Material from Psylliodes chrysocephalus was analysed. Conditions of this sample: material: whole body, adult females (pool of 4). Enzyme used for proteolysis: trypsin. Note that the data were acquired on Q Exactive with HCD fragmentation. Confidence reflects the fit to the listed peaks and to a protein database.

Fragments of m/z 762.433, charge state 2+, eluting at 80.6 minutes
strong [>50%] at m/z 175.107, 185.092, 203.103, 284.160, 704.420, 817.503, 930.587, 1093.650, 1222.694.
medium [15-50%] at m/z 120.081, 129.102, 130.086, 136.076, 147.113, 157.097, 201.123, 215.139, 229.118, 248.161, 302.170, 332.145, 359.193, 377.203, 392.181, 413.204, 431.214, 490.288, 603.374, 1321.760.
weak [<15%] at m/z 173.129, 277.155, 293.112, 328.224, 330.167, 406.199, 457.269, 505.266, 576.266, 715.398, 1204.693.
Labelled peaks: 147.113 [y1]; 248.161 [y2]; 377.203 [y3]; 490.288 [y4]; 603.374 [y5]; 704.420 [y6]; 817.503 [y7]; 930.587 [y8]; 1093.650 [y9]; 1222.694 [y10]; 1321.760 [y11]; 203.103 [b2]; 302.170 [b3]; 431.214 [b4]; 129.102 [y1-H2O]; 130.086 [y1-NH3]; 359.193 [y3-H2O]; 1204.693 [y10-H2O]; 185.092 [b2-H2O]; 284.160 [b3-H2O]; 413.204 [b4-H2O]; 576.266 [b5-H2O]; 175.107 [a2]; 173.129 [internal TV-CO]; 201.123 [internal TV]; 215.139 [internal IT]; 229.118 [internal VE]; 277.155 [internal YL]; 293.112 [internal EY]; 328.224 [internal LIT]; 330.167 [internal TVE]; 392.181 [internal VEY]; 406.199 [internal EYL]; 457.269 [internal TLLE]; 505.266 [internal VEYL]; 136.076 [Y immonium]
Match: TTVEYLITLLETK
P(correct): 0.99
PTMs: none
Molecular formula: C70H118N14O23
Monoisotopic mass: 1522.8494 Da
Intensity explained: 95%
Backbone bonds with an ion: 11 of 12
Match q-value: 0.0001
Protein match: Acetyl-CoA carboxylase (PSYICH_LOCUS350, A0A9P0CJ11)
Organism: Psylliodes chrysocephalus
Neutral mass: 1522.851 Da
Stretches of unproven order: none